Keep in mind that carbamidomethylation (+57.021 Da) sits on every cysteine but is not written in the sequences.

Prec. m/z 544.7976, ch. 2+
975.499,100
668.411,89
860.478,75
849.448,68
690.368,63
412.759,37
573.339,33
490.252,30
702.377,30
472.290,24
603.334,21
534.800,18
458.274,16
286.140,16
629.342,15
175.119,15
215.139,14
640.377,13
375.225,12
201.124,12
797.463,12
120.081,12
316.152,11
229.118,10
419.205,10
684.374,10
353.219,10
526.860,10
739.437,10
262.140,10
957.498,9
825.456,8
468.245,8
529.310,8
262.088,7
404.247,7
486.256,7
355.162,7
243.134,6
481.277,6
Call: IDGLSIDIDK, 99%
Modified residues: none
Chemical formula: C47H81N11O18
Error: +4.2 ppm
Matched intensity: 44%
Bonds covered: 8 of 9
Protein match: Dihydrolipoyl dehydrogenase (BN1205_043130, B9QF24)
Species: Toxoplasma gondii
Interpreted peaks: a(2) = 201.12, b(2) = 229.12, y(2) = 262.14, b(3) = 286.14, int SID = 316.15, y(3) = 375.23, b(5)-H2O = 468.25, b(5) = 486.26, y(4) = 490.25, y(5) = 603.33, y(6) = 690.37, y(8) = 860.48, y(9)-H2O = 957.50, y(9) = 975.50

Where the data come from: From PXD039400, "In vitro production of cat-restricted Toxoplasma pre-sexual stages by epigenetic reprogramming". The study covers Homo sapiens and Toxoplasma gondii RH. Conditions of this sample: strain: RH AP2XII-1 mAID / AP2XI-2 mAID; material: infected human foreskin fibroblast cells; genotype: AP2XII-1 and AP2XI-2 conditional double knockdown (auxin-inducible degron); treatment: indole-3-acetic acid (AP2 depletion); time: 48 h; medium: DMEM with 10% fetal bovine serum. Protein cleavage by trypsin. Instrument used: Q Exactive HF.